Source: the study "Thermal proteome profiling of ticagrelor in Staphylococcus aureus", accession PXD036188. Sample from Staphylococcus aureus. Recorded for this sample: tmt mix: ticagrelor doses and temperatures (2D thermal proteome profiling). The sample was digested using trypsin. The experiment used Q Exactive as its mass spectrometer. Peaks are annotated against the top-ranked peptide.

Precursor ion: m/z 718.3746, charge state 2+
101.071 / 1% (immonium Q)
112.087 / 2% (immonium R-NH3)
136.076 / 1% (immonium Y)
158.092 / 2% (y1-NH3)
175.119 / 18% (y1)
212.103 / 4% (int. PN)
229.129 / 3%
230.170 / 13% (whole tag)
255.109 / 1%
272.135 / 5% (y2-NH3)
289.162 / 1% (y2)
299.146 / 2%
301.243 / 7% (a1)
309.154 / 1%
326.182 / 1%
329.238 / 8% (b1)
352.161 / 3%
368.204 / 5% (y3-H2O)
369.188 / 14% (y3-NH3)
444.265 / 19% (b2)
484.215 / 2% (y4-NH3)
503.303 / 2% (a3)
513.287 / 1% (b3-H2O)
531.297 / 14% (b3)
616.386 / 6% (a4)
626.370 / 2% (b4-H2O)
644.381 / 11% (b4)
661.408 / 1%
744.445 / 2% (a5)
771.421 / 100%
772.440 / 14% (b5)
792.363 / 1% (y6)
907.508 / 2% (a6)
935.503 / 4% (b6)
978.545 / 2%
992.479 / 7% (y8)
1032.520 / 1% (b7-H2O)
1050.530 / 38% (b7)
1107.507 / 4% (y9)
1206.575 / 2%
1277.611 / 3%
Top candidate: (+229.16)-VDSIQYDPNR (99%)
Mods: a TMT 6/10/11-plex tag on the N-terminus; Elemental formula: C59[13C]4H99N16[15N]O21; Mass error: +2.8 ppm; Backbone bonds with an ion: 9 of 9; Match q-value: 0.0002; Species: Staphylococcus aureus